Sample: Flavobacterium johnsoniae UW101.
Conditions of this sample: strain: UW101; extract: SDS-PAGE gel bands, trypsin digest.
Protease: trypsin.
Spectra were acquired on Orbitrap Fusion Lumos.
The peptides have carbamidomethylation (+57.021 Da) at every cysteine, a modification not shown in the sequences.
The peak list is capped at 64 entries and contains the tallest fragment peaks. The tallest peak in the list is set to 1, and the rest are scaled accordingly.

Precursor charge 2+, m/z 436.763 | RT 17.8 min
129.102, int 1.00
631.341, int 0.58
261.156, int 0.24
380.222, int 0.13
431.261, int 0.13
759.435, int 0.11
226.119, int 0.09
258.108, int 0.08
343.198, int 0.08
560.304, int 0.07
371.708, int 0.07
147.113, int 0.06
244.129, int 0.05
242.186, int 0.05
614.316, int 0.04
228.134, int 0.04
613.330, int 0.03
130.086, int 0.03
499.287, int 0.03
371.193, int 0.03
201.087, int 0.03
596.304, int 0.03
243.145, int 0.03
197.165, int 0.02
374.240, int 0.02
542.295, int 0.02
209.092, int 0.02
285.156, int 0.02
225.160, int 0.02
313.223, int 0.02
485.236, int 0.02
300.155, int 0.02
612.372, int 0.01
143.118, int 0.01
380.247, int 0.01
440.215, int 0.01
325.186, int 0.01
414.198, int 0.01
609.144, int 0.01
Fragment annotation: 129.102 y1-H2O | 130.086 y1-NH3 | 147.113 y1 | 201.087 internal AE | 225.160 b2-NH3 | 228.134 internal IN | 242.186 b2 | 243.145 y2-H2O | 244.129 y2-NH3 | 258.108 internal AEG | 261.156 y2 | 285.156 internal GIN | 300.155 internal EGI | 313.223 b3 | 371.193 internal AEGI | 371.708 y7-NH3(2+) | 374.240 y3 | 380.222 y7(2+) | 414.198 internal EGIN | 431.261 y4 | 499.287 b5 | 542.295 y5-H2O | 560.304 y5 | 612.372 b6 | 613.330 y6-H2O | 614.316 y6-NH3 | 631.341 y6 | 759.435 y7
Shortlist:
1. LKAEGINK (prob. 0.99)
Mods: none
Chemical formula: C38H69N11O12
Explained intensity: 90%
Cleavages seen: 7 of 7
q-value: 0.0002
Source protein: Valine--tRNA ligase (valS, A5FHM0)
Residues: 95-102
Residues the ladder does not order: none